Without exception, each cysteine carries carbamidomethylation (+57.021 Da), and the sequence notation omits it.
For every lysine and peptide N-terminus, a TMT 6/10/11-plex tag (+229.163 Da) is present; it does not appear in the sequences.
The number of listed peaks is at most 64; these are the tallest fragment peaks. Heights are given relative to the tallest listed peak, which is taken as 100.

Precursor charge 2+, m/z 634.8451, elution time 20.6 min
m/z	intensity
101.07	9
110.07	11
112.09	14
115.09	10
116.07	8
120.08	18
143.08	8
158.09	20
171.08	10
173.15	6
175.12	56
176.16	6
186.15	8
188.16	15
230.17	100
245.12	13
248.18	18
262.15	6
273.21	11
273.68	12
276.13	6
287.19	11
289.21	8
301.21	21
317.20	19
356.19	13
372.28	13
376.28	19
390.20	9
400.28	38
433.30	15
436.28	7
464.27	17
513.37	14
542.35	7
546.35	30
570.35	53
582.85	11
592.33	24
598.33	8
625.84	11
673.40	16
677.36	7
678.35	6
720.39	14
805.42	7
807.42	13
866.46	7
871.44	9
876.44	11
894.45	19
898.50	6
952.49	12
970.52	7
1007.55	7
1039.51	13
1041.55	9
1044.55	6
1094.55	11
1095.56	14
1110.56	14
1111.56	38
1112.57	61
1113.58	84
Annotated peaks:
* 175.12 = y1
* 262.15 = y2
* 677.36 = y6
* 805.42 = y7
* 952.49 = y8
* 317.20 = b1
* 464.27 = b2
* 592.33 = b3
* 720.39 = b4
* 807.42 = b5
* 894.45 = b6
* 1007.55 = b7
* 158.09 = y1-NH3
* 245.12 = y2-NH3
* 876.44 = b6-H2O
* 289.21 = a1
* 436.28 = a2
* 866.46 = a6
* 625.84 = parent-H2O(2+)
* 101.07 = Imm-Q
* 112.09 = Imm-R-NH3
* 120.08 = Imm-F
* 230.17 = whole tag
Sequence: SFQQSSLSR
Assignment confidence: 99%
Monoisotopic mass: 1267.6724 Da; Error: +2.6 ppm; Share of listed intensity explained: 38%; Cleavages seen: 8 of 8; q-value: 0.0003; Protein match: Matrin-3 (MATR3, P43243); Location: 4-12; Organism: Homo sapiens; Precursor neutral mass: 1267.676 Da

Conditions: Organism: Homo sapiens. The sample: run type: fraction series; material: synovial tissue; mixed groups: rheumatoid arthritis pools and osteoarthritis pools; extract: high pH reversed-phase peptide fraction. The enzyme used for digestion was trypsin. These are HCD spectra acquired on Q Exactive.